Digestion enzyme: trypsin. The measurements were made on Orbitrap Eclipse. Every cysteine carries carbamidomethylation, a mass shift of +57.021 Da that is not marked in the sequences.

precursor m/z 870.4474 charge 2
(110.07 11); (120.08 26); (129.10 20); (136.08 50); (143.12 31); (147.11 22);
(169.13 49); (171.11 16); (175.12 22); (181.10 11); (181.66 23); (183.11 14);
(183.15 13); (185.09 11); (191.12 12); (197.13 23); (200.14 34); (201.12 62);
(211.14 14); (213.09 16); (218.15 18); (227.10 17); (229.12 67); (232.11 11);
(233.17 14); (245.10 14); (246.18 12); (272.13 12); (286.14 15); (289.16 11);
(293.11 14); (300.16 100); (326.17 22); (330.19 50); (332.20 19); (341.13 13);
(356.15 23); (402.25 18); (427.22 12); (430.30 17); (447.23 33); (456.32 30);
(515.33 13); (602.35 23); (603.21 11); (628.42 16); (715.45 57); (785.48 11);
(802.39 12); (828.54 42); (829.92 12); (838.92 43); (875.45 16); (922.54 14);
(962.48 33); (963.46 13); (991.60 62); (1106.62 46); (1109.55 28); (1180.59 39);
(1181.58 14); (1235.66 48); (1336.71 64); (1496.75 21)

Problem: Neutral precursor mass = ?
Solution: It comes to 1738.880 Da, via (m/z − 1.00728) × 2.

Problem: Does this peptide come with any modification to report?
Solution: No, nothing to report.

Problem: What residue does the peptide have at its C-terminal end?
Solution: Lysine, symbol K.

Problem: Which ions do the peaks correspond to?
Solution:
| m/z | ion |
|---|---|
| 147.11 | y(1) |
| 218.15 | y(2) |
| 430.30 | y(4) |
| 602.35 | y(6) |
| 875.45 | y(9) |
| 962.48 | y(10) |
| 1109.55 | y(11) |
| 1180.59 | y(12) |
| 229.12 | b(2) |
| 300.16 | b(3) |
| 447.23 | b(4) |
| 129.10 | y(1)-H2O |
| 200.14 | y(2)-H2O |
| 201.12 | a(2) |
| 286.14 | int(GDL) |
| 332.20 | int(LAF) |
| 120.08 | imm F |

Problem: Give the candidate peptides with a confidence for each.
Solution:
1) DLAFIAFSSADGDLVAK (prob. 0.99)
Apparently also in the isolation window: M(+15.99)PCTEDYLSLILNR, 2+, precursor 870.92. Ions: y(1) 175.12, b(2) 245.10, y(2) 289.16, y(3) 402.25, y(4) 515.33, y(5) 628.42, y(6) 715.45, y(7) 828.54, y(8) 991.60, y(9) 1106.62, y(10) 1235.66, y(11) 1336.71, y(12) 1496.75